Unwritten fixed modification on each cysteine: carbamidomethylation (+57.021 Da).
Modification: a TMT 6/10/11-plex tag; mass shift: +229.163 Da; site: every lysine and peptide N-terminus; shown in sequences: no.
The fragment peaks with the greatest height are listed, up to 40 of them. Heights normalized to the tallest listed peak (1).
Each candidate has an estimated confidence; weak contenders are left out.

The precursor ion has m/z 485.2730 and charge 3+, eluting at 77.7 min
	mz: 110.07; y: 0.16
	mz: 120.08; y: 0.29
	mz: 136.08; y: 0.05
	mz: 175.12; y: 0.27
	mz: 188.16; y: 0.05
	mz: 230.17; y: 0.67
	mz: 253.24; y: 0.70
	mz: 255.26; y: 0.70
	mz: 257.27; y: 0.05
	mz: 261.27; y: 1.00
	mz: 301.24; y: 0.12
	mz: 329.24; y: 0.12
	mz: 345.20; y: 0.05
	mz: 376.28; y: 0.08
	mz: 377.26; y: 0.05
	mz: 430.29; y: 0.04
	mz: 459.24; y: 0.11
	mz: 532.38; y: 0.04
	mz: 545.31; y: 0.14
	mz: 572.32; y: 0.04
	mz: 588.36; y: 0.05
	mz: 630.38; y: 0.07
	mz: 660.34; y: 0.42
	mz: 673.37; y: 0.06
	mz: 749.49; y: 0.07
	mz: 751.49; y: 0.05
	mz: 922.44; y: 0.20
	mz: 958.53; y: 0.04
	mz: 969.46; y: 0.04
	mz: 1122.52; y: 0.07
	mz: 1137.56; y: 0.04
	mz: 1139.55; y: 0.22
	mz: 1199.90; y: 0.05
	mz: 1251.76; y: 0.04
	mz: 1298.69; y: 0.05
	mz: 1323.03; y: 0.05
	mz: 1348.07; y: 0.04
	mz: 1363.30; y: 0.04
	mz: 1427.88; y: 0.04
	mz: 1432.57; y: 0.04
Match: VTDDFDKR [99%]
Mods: only the fixed ones
Molecular formula: C58[13C]8H106N14[15N]2O20
Theoretical neutral mass: 1452.7978 Da
Explained intensity: 37%
Cleavages seen: 6 of 7
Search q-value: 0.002
Protein match: Dynein heavy chain, axonemal (MGAL_10B002493, A0A8B6FN07)
Protein positions: 3596-3603
Taxon: Mytilus galloprovincialis
Observed mass: 1452.797 Da
Stretches of unproven order: F5-D6
Identified fragments:
	mz: 110.07; y: 0.16; assignment: ?
	mz: 120.08; y: 0.29; assignment: F immonium
	mz: 136.08; y: 0.05; assignment: ?
	mz: 175.12; y: 0.27; assignment: y1
	mz: 188.16; y: 0.05; assignment: ?
	mz: 230.17; y: 0.67; assignment: whole tag
	mz: 253.24; y: 0.70; assignment: ?
	mz: 255.26; y: 0.70; assignment: ?
	mz: 257.27; y: 0.05; assignment: ?
	mz: 261.27; y: 1.00; assignment: ?
	mz: 301.24; y: 0.12; assignment: a1
	mz: 329.24; y: 0.12; assignment: b1
	mz: 345.20; y: 0.05; assignment: ?
	mz: 376.28; y: 0.08; assignment: ?
	mz: 377.26; y: 0.05; assignment: ?
	mz: 430.29; y: 0.04; assignment: b2
	mz: 459.24; y: 0.11; assignment: ?
	mz: 532.38; y: 0.04; assignment: y2
	mz: 545.31; y: 0.14; assignment: b3
	mz: 572.32; y: 0.04; assignment: ?
	mz: 588.36; y: 0.05; assignment: ?
	mz: 630.38; y: 0.07; assignment: y3-NH3
	mz: 660.34; y: 0.42; assignment: b4
	mz: 673.37; y: 0.06; assignment: ?
	mz: 749.49; y: 0.07; assignment: ?
	mz: 751.49; y: 0.05; assignment: ?
	mz: 922.44; y: 0.20; assignment: b6
	mz: 958.53; y: 0.04; assignment: ?
	mz: 969.46; y: 0.04; assignment: ?
	mz: 1122.52; y: 0.07; assignment: ?
	mz: 1137.56; y: 0.04; assignment: ?
	mz: 1139.55; y: 0.22; assignment: ?
	mz: 1199.90; y: 0.05; assignment: ?
	mz: 1251.76; y: 0.04; assignment: ?
	mz: 1298.69; y: 0.05; assignment: ?
	mz: 1323.03; y: 0.05; assignment: ?
	mz: 1348.07; y: 0.04; assignment: ?
	mz: 1363.30; y: 0.04; assignment: ?
	mz: 1427.88; y: 0.04; assignment: ?
	mz: 1432.57; y: 0.04; assignment: ?

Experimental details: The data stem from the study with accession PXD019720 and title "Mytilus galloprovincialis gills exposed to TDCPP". Taxon: Mytilus galloprovincialis. Sample conditions: run type: fraction series; material: gills; mixed conditions: control, solvent control (acetone) and TDCPP 10 µg/L at 7 and 28 days; extract: high pH reversed-phase peptide fraction; fraction: fraction 4. Digestion: trypsin. Source instrument: LTQ Orbitrap Elite.